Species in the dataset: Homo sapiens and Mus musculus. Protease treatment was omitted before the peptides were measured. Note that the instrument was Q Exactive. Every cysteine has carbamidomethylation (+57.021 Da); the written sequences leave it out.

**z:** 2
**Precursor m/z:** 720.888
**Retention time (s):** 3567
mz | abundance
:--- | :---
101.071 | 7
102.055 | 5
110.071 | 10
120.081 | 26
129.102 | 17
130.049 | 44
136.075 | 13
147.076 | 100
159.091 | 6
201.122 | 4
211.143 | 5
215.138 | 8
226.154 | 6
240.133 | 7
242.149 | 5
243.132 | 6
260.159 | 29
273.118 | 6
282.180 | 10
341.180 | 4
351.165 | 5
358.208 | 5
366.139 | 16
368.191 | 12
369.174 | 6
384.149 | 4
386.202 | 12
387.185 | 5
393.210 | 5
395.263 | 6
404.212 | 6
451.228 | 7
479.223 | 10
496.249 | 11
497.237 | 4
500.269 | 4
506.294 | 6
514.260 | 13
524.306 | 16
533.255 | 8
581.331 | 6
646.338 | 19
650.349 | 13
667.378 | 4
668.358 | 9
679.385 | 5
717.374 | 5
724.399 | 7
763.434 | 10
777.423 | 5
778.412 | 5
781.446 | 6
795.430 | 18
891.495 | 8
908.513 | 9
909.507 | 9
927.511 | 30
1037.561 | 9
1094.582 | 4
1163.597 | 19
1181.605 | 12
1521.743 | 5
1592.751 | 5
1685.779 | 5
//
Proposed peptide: GAGSLQPLALEGSLQ - confident, 99%
Calculated monoisotopic mass: 1439.7620 Da; Matched intensity: 68%; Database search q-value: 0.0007; Source protein: Insulin (INS, P01308); Organism: Homo sapiens; Precursor neutral mass: 1439.761 Da; Order not shown by the fragments: G1-S4, P7-L8
Fragment ions:
- 147.076: y1
- 130.049: y1-NH3
- 927.511: y9
- 260.159: y2
- 646.338: y6
- 1163.597: b13-H2O
- 795.430: b9
- 524.306: internal PLALE
- 514.260: b6
- 1181.605: b13
- 386.202: b5
- 368.191: b5-H2O
- 496.249: b6-H2O
- 282.180: internal PLA
- 1037.561: b11
- 909.507: y9-H2O
- 908.513: b10
- 533.255: y5
- 891.495: b10-NH3
- 101.071: a2
- 724.399: b8
- 243.132: y2-NH3
- 404.212: y4
- 395.263: internal PLAL
- 273.118: b4
- 581.331: internal PLALEG
- 777.423: b9-H2O
- 387.185: y4-NH3
- 717.374: y7
- 242.149: y2-H2O
- 358.208: a5
- 102.055: imm(E)
- 778.412: b9-NH3
- 211.143: internal PL
- 497.237: b6-NH3
- 1094.582: b12
- 201.122: internal SL